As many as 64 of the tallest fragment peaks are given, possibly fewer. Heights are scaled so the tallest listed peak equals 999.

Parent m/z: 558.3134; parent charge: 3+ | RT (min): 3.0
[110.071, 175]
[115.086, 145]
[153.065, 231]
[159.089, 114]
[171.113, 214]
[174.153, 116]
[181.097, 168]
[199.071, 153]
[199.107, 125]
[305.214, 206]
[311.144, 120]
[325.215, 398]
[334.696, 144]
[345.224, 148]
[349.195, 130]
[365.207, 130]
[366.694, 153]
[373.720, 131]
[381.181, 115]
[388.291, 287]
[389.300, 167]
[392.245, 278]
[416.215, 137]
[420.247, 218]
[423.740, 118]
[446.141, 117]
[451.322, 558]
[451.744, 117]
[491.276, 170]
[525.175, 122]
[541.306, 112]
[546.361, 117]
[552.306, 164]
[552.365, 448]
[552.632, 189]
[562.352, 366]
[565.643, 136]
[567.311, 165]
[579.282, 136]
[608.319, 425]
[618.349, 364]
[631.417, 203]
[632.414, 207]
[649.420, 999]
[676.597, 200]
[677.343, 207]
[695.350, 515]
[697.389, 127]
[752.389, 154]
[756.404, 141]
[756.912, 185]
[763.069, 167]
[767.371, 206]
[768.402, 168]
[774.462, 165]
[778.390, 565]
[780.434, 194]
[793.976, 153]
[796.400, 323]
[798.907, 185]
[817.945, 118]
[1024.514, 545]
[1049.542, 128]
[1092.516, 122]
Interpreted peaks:
- 171.113: int(PT-CO)
- 181.097: int(PT-H2O)
- 199.107: int(PT)
- 305.214: whole tag
- 325.215: y3²⁺
- 373.720: y4-H2O²⁺
- 392.245: b1
- 451.322: y1
- 552.306: precursor-H2O³⁺
- 552.365: y2
- 552.632: precursor-NH3³⁺
- 608.319: b3
- 631.417: y3-H2O
- 649.420: y3
- 677.343: b4-H2O
- 695.350: b4
- 768.402: a5
- 778.390: b5-H2O
- 796.400: b5
- 1024.514: b7
Candidate sequences:
  [TMTpro]-SSESTLDPTK[TMTpro]	very strong
Molecular formula: C59[13C]14H123N13[15N]4O26
Calculated mass: 1671.9176 Da
From protein: Fibrillin-1 (FBN1, P35555)
Position in protein: 833-842
Observed mass: 1671.918 Da
Specificity: one end was not made by the enzyme
Residues the ladder does not order: S2-E3, L6-D7

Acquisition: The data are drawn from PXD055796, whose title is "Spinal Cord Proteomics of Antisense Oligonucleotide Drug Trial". Organism(s): Homo sapiens. Conditions of this sample: run type: fraction series; material: spinal cord tissue; extract: high-pH reversed-phase peptide fraction; fraction: 62. The digestion used trypsin. How were the spectra acquired? On Orbitrap Astral, using HCD.